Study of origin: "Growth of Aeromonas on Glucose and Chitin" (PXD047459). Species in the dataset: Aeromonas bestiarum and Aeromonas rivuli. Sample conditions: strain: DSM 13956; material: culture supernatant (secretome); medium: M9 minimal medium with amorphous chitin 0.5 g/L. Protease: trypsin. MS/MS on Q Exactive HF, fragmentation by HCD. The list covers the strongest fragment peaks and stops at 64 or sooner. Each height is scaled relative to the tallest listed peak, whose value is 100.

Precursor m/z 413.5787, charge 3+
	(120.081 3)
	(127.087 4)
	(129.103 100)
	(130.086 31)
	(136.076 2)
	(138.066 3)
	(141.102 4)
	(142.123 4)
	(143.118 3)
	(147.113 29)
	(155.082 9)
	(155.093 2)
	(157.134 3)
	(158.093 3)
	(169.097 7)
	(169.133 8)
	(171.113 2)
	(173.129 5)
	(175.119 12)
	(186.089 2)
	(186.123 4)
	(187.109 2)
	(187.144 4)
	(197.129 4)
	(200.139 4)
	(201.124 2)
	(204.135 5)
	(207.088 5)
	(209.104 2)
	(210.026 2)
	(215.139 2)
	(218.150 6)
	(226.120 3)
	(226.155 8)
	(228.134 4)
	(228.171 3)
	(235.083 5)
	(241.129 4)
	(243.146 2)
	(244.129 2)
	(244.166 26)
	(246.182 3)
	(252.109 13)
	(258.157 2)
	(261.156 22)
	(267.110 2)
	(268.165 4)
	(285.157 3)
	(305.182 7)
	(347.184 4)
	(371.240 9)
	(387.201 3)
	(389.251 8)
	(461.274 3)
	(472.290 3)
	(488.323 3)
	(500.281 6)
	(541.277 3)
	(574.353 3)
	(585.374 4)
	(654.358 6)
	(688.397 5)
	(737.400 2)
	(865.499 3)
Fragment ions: 129.103 = y1-H2O+ | 130.086 = y1-NH3+ | 147.113 = y1+ | 186.123 = b3++ | 187.109 = y2-NH3+ | 187.144 = a2+ | 197.129 = b2-H2O+ | 204.135 = y2+ | 215.139 = b2+ | 243.146 = y3-H2O+ | 244.129 = y3-NH3+ | 261.156 = y3+ | 371.240 = b3+ | 387.201 = internal TRE | 389.251 = y4+ | 472.290 = a4+ | 488.323 = y5+ | 500.281 = b4+ | 585.374 = y6+ | 654.358 = b6+
Match: ITREPGPVKGGK (0.99)
Molecular formula: C54H95N17O16; Mass error: +0.0 ppm; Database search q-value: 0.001; Measured neutral mass: 1237.714 Da; Order not shown by the fragments: I1-T2, P5-G6